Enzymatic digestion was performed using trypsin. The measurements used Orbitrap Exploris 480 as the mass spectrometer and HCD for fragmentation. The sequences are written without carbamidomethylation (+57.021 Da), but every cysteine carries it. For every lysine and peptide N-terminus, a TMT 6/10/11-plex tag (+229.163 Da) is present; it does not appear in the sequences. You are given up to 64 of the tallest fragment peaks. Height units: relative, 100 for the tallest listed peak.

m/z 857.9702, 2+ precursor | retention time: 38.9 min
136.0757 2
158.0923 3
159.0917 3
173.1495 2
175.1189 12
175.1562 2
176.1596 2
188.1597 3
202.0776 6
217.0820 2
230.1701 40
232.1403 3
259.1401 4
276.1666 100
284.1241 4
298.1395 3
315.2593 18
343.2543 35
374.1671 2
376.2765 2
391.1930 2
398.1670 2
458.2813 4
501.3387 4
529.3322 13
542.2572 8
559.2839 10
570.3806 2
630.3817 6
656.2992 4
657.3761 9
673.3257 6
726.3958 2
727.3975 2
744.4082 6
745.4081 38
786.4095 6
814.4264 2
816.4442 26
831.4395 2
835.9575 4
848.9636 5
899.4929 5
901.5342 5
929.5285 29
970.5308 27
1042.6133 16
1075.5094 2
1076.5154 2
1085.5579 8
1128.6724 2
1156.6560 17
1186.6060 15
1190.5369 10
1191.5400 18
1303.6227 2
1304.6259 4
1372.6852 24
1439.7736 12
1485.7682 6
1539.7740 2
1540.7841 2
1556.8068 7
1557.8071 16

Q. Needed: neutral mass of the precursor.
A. 1713.926 Da, obtained as 2 × (m/z − 1.00728).

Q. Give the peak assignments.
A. 175.12 (y1), 276.17 (y2), 391.19 (y3), 559.28 (y5), 673.33 (y6), 786.41 (y7), 899.49 (y8), 970.53 (y9), 1085.56 (y10), 1186.61 (y11), 1372.69 (y12), 343.25 (b1), 529.33 (b2), 630.38 (b3), 745.41 (b4), 816.44 (b5), 929.53 (b6), 1042.61 (b7), 1156.66 (b8), 1439.77 (b11), 158.09 (y1-NH3), 259.14 (y2-NH3), 374.17 (y3-NH3), 542.26 (y5-NH3), 656.30 (y6-NH3), 727.40 (b4-H2O), 315.26 (a1), 501.34 (a2), 901.53 (a6), 848.96 (prec-H2O++), 217.08 (internal TD), 284.12 (internal PAD), 398.17 (internal NPAD), 159.09 (immonium W), 230.17 (intact tag)

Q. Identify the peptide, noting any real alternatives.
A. {"LWTDAIINPADTR": 0.99}

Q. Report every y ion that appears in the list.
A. y1, y2, y3, y5, y6, y7, y8, y9, y10, y11 and y12.

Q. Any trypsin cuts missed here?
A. Missed sites: 0.

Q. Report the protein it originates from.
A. Acyl-CoA carboxylase subunit beta (EU348_13850, A0A411DPF5, Chryseobacterium indologenes), residues 504 to 516.